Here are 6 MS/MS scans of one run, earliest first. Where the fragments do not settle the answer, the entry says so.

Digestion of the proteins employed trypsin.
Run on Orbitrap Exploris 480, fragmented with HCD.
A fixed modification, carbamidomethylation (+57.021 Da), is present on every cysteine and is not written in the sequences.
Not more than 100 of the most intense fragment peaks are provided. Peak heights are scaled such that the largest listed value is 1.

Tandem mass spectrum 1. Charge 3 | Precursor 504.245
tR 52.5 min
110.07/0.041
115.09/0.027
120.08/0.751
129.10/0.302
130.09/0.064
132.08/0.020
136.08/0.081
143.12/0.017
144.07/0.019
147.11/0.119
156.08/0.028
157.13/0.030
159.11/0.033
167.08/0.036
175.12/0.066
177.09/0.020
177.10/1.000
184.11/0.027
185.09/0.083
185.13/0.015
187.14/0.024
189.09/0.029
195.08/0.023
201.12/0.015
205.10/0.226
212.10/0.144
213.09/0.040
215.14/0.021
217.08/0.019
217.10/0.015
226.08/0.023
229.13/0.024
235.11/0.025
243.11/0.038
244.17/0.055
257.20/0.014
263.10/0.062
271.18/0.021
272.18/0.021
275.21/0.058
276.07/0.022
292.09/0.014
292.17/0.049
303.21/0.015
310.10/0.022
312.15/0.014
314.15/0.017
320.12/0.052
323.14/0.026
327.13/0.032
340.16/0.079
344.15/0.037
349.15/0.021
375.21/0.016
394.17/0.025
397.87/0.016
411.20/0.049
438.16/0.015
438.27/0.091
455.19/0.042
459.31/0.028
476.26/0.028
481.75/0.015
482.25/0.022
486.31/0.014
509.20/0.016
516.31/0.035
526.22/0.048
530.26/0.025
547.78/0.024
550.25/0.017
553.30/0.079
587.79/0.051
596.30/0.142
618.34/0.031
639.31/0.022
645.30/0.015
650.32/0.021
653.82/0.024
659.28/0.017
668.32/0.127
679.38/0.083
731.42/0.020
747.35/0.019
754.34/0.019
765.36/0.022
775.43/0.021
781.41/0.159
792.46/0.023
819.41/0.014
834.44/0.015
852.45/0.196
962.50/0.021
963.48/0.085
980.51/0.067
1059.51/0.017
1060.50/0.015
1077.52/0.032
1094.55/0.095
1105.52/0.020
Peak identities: 147.11 = y1 +K; 275.21 = y2 +K; 438.27 = y3 +Y; 553.30 = y4 +D; 668.32 = y5 +D; 781.41 = y6 +L; 852.45 = y7 +A; 980.51 = y8 +Q; 1094.55 = y9 +N; 547.78 = y9++; 596.30 = y10++ +P; 397.87 = y10+++; 653.82 = y11++ +D; 205.10 = b2 +GF; 320.12 = b3 +D; 659.28 = b6 +PNQ; 129.10 = y1-H2O; 130.09 = y1-NH3; 257.20 = y2-H2O; 650.32 = y5-H2O; 834.44 = y7-H2O; 962.50 = y8-H2O; 963.48 = y8-NH3; 481.75 = y8-H2O++; 482.25 = y8-NH3++; 1077.52 = y9-NH3; 587.79 = y10-NH3++; 645.30 = y11-NH3++; 177.10 = a2; 157.13 = AL-CO internal; 184.11 = PN-CO internal; 185.09 = DP-CO internal; 185.13 = AL internal; 212.10 = PN internal; 213.09 = DP internal; 235.11 = FD-CO internal; 243.11 = NQ internal; 263.10 = FD internal; 292.17 = YK internal; 314.15 = NQA internal; 327.13 = DPN internal; 340.16 = PNQ internal; 411.20 = PNQA internal; 455.19 = DPNQ internal; 639.31 = PNQALD internal; 120.08 = imm. F; 136.08 = imm. Y
Sequence: GFDPNQALDDYKK, secure, 99%

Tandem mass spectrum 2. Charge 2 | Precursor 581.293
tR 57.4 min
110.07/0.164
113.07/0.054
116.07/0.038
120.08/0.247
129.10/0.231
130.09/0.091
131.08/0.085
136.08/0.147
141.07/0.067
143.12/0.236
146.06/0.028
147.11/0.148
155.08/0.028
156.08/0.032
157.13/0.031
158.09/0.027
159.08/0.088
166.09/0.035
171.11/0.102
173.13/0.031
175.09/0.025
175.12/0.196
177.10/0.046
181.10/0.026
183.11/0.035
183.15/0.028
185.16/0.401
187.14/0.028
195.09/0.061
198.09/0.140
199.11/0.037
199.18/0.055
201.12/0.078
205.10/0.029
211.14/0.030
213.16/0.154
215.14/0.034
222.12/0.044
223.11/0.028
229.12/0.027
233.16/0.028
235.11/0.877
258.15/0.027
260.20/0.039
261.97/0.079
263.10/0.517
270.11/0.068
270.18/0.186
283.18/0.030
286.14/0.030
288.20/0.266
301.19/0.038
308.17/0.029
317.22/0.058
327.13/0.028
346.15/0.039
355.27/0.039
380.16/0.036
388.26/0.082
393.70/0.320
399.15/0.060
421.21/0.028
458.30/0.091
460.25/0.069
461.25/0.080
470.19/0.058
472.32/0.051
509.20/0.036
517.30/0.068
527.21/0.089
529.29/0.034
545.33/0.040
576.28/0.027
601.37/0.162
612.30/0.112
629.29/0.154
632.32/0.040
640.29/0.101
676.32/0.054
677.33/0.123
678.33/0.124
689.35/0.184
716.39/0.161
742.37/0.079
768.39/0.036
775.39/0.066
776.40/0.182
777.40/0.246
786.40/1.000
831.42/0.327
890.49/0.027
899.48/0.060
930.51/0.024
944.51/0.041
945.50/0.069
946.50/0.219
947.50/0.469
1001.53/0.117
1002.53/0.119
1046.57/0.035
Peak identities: 147.11 = y1 +K; 260.20 = y2 +I; 317.22 = y3 +G; 388.26 = y4 +A; 517.30 = y5 +E; 632.32 = y6 +D; 689.35 = y7 +G; 786.40 = y8 +P; 393.70 = y8++; 899.48 = y9 +L; 263.10 = b2 +DF; 129.10 = y1-H2O; 130.09 = y1-NH3; 768.39 = y8-H2O; 235.11 = a2; 270.11 = PGD internal; 399.15 = PGDE internal; 470.19 = PGDEA internal; 527.21 = PGDEAG internal; 120.08 = imm. F
Sequence: DFLPGDEAGIK, secure, 99%

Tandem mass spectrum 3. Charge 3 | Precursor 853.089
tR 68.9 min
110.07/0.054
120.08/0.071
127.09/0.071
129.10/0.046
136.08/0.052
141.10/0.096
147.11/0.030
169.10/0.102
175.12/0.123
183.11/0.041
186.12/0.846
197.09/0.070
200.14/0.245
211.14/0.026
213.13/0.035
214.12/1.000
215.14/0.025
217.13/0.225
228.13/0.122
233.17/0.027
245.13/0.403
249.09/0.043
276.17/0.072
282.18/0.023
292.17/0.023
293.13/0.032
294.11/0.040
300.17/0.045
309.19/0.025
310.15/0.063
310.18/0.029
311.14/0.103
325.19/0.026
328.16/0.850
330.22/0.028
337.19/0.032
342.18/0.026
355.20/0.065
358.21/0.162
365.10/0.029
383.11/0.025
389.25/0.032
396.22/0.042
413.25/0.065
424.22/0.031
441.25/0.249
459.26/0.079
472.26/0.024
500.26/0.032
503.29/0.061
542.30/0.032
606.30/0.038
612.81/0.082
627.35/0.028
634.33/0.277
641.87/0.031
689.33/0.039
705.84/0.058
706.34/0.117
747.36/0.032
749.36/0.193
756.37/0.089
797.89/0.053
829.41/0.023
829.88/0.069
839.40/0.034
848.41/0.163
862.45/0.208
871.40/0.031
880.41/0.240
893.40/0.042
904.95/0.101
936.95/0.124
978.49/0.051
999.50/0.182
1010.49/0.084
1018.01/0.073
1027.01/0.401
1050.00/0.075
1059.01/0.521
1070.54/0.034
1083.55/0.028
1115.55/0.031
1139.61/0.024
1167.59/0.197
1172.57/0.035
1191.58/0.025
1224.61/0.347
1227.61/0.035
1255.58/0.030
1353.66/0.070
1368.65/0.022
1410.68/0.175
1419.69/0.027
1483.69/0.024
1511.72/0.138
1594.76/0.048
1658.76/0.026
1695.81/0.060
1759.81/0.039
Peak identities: 175.12 = y1 +R; 276.17 = y2 +T; 389.25 = y3 +I; 503.29 = y4 +N; 634.33 = y5 +M; 749.36 = y6 +D; 862.45 = y7 +L; 999.50 = y8 +H; 500.26 = y8++; 1070.54 = y9 +A; 1167.59 = y10 +P; 1224.61 = y11 +G; 612.81 = y11++; 1353.66 = y12 +E; 1410.68 = y13 +G; 705.84 = y13++; 1511.72 = y14 +T; 756.37 = y14++; 1658.76 = y15 +M[+15.9949]; 829.88 = y15++; 1759.81 = y16 +T; 880.41 = y16++; 936.95 = y17++ +I; 1010.49 = y18++ +F; 1059.01 = y19++ +P; 1115.55 = y20++ +L; 1172.57 = y21++ +N; 214.12 = b2 +NV; 328.16 = b3 +N; 441.25 = b4 +L; 1695.81 = b16; 848.41 = b16++; 904.95 = b17++ +L; 747.36 = y14-H2O++; 1594.76 = y15-CH4SO; 797.89 = y15-CH4SO++; 871.40 = y16-H2O++; 978.49 = y18-CH4SO++; 1027.01 = y19-CH4SO++; 1050.00 = y19-H2O++; 1083.55 = y20-CH4SO++; 197.09 = b2-NH3; 310.15 = b3-H2O; 311.14 = b3-NH3; 424.22 = b4-NH3; 839.40 = b16-H2O++; 186.12 = a2; 300.17 = a3; 413.25 = a4; 141.10 = PA-CO internal; 169.10 = PA internal; 200.14 = NL-CO internal; 211.14 = LP internal; 215.14 = IT internal; 217.13 = PF-CO internal; 228.13 = NL internal; 245.13 = PF internal; 249.09 = TM[+15.9949] internal; 325.19 = NLP internal; 358.21 = LPF internal; 459.26 = PFIT internal; 472.26 = NLPF internal; 606.30 = PFITM[+15.9949] internal; 110.07 = imm. H; 120.08 = imm. F
Sequence: NVNLPFITM[+15.9949]TGEGPAHLDMNITR, secure, 99%

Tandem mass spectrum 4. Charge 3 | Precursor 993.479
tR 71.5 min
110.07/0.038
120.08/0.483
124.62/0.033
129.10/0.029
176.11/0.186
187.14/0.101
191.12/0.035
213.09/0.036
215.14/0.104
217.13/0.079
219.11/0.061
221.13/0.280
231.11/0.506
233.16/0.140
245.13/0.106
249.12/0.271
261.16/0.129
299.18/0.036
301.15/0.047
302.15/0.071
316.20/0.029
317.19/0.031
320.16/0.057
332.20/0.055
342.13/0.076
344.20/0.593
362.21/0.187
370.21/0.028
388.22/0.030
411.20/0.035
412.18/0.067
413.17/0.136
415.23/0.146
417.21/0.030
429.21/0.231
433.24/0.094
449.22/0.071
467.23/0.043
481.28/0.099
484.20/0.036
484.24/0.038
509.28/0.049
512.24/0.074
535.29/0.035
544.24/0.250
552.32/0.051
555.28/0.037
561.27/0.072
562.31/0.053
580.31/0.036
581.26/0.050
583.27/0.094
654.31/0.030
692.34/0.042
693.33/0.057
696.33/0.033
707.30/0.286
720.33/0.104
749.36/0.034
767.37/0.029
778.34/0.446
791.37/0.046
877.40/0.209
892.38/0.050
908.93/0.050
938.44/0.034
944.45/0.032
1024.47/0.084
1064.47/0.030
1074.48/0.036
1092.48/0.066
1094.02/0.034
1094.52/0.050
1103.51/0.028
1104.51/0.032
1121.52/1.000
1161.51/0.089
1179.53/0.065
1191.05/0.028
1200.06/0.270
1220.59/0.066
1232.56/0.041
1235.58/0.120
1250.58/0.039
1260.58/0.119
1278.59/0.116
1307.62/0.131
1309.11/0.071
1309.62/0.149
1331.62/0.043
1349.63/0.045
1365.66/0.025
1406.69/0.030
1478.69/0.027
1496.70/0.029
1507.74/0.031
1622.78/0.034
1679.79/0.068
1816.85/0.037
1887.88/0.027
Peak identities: 301.15 = y3 +N[-17.0265]GK; 429.21 = y4 +Q; 544.24 = y5 +D; 707.30 = y6 +Y; 778.34 = y7 +A; 877.40 = y8 +V; 1024.47 = y9 +F; 1121.52 = y10 +P; 561.27 = y10++; 1220.59 = y11 +V; 1307.62 = y12 +S; 1406.69 = y13 +V; 1507.74 = y14 +T; 1622.78 = y15 +D; 1679.79 = y16 +G; 1816.85 = y17 +H; 908.93 = y17++; 1887.88 = y18 +A; 944.45 = y18++; 1094.02 = y21++ +EAV; 1200.06 = y23++ +PD; 1235.58 = y24++ +A; 1309.11 = y25++ +F; 1365.66 = y26++ +L; 249.12 = b2 +FT; 362.21 = b3 +L; 509.28 = b4 +F; 580.31 = b5 +A; 129.10 = y1-H2O; 411.20 = y4-H2O; 412.18 = y4-NH3; 1103.51 = y10-H2O; 1104.51 = y10-NH3; 1191.05 = y23-H2O++; 231.11 = b2-H2O; 344.20 = b3-H2O; 562.31 = b5-H2O; 221.13 = a2; 481.28 = a4; 552.32 = a5; 187.14 = TL-CO internal; 191.12 = FA-CO internal; 213.09 = PD internal; 215.14 = TL internal; 217.13 = PF-CO internal; 219.11 = FA internal; 233.16 = LF-CO internal; 245.13 = PF internal; 261.16 = LF internal; 332.20 = LFA internal; 342.13 = PDE internal; 413.17 = APDE internal; 415.23 = PFVA internal; 433.24 = TLFA internal; 512.24 = PDEAV internal; 583.27 = PDEAVA internal; 693.33 = PFVAYD internal; 110.07 = imm. H; 120.08 = imm. F; 1094.52 = y21++ isotope; 1309.62 = y25++ isotope
Sequence: FTLFAPDEAVAHGDTVSVPFVAYDQN[-17.0265]GK, favoured, 70%

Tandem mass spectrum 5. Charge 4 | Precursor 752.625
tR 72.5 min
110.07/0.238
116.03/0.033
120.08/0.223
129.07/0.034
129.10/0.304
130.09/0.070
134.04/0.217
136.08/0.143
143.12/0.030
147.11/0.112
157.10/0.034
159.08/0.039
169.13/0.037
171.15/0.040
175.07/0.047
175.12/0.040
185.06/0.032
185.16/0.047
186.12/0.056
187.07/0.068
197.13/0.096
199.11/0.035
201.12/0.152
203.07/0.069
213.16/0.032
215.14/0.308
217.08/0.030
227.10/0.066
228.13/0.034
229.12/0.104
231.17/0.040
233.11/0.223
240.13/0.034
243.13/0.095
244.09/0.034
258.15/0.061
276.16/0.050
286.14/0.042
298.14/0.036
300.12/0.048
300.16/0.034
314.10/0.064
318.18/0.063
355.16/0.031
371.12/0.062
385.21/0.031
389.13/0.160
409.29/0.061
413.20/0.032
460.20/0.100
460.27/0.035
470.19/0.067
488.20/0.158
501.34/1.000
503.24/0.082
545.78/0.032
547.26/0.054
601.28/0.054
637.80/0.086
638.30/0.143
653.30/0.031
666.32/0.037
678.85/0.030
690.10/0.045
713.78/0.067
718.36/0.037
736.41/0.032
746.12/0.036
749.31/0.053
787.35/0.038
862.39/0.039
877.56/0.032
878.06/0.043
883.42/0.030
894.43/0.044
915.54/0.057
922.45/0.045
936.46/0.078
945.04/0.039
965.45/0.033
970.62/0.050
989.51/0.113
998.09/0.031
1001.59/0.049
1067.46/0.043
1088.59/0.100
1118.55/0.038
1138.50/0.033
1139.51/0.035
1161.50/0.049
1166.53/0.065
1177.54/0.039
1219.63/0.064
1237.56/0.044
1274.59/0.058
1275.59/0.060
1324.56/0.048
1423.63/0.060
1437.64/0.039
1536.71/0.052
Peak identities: 147.11 = y1 +K; 276.16 = y2 +E; 460.27 = y4 +AI; 718.36 = y6 +EE; 989.51 = y9 +GTI; 1088.59 = y10 +V; 1219.63 = y11 +M; 678.85 = y12++ +H; 936.46 = y17++; 922.45 = y25+++; 243.13 = b2 +EI; 129.10 = y1-H2O; 130.09 = y1-NH3; 258.15 = y2-H2O; 503.24 = b9-H2O++; 1118.55 = b10-H2O; 215.14 = a2; 286.14 = VEG internal; 298.14 = PEA internal; 653.30 = PEAAFH internal; 110.07 = imm. H; 120.08 = imm. F
Sequence: EIVEGKHDN[+0.9840]LPEAAFHMVGTIEEAIEK, favoured, 70%; alternatively EIVEGKHDNLPEAAFHMVGTIEEAIEK selected as M+1, outside chance, 5%
A deamidated peptide is hard to tell from a heavier isotope of the unmodified one.

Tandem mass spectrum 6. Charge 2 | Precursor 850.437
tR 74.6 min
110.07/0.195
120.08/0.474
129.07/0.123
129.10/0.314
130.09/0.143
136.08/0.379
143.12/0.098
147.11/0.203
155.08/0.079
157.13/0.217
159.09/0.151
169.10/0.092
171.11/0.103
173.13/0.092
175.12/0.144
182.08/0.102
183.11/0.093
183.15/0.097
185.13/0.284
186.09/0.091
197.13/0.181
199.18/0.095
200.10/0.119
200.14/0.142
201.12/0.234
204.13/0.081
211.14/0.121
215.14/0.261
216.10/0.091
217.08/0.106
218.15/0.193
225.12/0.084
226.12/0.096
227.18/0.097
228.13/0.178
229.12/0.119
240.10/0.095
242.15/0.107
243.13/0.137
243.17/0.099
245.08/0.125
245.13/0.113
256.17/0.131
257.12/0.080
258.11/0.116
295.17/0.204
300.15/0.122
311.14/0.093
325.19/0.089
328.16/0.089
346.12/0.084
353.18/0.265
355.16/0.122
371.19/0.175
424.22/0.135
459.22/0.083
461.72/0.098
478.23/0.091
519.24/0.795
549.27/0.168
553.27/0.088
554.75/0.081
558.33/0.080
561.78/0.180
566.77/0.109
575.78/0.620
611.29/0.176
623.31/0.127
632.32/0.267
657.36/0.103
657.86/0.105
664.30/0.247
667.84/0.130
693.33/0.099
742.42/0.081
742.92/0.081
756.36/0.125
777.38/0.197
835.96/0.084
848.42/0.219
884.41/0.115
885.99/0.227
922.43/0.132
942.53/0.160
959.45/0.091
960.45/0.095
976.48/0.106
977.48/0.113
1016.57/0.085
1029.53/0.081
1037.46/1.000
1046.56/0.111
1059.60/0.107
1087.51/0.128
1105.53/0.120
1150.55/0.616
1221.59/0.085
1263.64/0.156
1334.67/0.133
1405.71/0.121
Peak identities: 182.08 = y1 +Y; 295.17 = y2 +L; 693.33 = b8; 922.43 = b11 +SAA; 461.72 = b11++; 1037.46 = b12 +D; 519.24 = b12++; 1150.55 = b13 +I; 575.78 = b13++; 1263.64 = b14 +L; 632.32 = b14++; 1334.67 = b15 +A; 667.84 = b15++; 1405.71 = b16 +A; 566.77 = b13-H2O++; 623.31 = b14-H2O++; 256.17 = LAA internal; 258.11 = AAD internal; 300.15 = ADI internal; 371.19 = AADI internal; 110.07 = imm. H; 136.08 = imm. Y
Sequence: SGHPGGSLSAADILAALY, probable, 90%